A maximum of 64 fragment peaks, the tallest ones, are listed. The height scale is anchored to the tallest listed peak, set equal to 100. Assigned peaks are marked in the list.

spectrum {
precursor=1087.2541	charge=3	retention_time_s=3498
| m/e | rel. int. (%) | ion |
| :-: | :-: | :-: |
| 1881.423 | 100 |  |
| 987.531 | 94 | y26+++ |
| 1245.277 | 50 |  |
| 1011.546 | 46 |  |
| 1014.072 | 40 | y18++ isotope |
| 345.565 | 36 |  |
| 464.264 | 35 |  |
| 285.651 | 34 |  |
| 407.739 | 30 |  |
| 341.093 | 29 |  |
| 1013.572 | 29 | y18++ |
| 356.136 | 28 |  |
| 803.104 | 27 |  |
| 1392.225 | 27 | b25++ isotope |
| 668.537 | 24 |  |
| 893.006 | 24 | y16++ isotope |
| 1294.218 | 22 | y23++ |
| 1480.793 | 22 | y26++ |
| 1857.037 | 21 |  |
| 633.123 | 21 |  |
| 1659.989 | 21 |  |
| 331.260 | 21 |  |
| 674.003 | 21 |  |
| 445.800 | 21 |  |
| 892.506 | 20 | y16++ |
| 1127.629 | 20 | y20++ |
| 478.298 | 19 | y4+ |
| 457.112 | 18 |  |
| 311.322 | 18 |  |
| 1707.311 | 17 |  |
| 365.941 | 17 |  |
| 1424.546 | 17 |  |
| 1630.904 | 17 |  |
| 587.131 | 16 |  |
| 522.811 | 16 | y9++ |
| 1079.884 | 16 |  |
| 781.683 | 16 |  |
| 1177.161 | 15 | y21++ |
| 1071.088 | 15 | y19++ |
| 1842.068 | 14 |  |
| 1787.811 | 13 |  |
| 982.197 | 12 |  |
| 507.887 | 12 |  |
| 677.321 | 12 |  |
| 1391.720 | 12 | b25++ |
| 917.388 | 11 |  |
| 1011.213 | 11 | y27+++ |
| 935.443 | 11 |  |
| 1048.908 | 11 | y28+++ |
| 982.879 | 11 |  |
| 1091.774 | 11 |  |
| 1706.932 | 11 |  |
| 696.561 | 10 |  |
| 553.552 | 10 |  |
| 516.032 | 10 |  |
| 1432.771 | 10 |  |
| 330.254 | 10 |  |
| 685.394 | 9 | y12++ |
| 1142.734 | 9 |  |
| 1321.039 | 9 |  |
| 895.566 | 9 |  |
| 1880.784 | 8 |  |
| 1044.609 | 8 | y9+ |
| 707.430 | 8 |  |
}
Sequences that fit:
* DLAPFESFVLDNKPLGFPLDRPVVDALFK: 0.90
Calculated mass: 3258.7329 Da; Precursor mass error: +2.3 ppm; Explained intensity: 31%; Backbone bonds with an ion: 12 of 28; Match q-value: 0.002; Source protein: Arylphorin (733005, Q1HPP4)

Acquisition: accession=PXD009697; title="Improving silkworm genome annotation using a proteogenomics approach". organism=Bombyx mori. Digestion of the proteins employed trypsin. Note that the instrument was LTQ Orbitrap.